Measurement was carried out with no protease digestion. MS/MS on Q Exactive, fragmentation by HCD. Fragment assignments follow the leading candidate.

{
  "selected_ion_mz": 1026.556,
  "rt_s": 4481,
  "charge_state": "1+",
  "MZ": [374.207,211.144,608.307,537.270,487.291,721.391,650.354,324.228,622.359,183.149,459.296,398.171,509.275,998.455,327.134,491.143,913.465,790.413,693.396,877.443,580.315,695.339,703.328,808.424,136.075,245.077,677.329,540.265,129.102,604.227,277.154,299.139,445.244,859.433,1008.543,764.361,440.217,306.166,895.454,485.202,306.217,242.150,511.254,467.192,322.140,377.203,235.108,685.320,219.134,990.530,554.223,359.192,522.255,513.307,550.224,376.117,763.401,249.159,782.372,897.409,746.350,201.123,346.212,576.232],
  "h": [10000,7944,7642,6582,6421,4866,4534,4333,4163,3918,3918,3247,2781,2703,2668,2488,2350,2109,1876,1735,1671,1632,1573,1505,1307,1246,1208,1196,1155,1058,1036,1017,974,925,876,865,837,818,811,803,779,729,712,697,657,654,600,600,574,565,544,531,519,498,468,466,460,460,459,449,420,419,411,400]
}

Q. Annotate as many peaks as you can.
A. 136.075 (imm Y) | 183.149 (a2) | 201.123 (y2-H2O) | 211.144 (b2) | 219.134 (y2) | 235.108 (int(YA)) | 249.159 (int(IY-CO)) | 277.154 (int(IY)) | 299.139 (int(YY-CO)) | 306.166 (y3) | 322.140 (int(YAS)) | 324.228 (b3) | 327.134 (int(YY)) | 359.192 (y4-H2O) | 374.207 (int(PIY)) | 377.203 (y4) | 398.171 (int(YYA)) | 440.217 (int(IYY)) | 459.296 (a4) | 485.202 (int(YYAS)) | 487.291 (b4) | 511.254 (int(IYYA)) | 522.255 (y5-H2O) | 537.270 (int(PIYY)) | 540.265 (y5) | 608.307 (int(PIYYA)) | 622.359 (a5) | 650.354 (b5) | 685.320 (y6-H2O) | 693.396 (a6) | 695.339 (int(PIYYAS)) | 703.328 (y6) | 721.391 (b6) | 790.413 (b7-H2O) | 808.424 (b7) | 877.443 (b8-H2O) | 895.454 (b8) | 913.465 (y8) | 1008.543 (precursor-H2O)

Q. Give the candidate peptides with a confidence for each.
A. IPIYYASSL
Confidence: fairly confident, 90%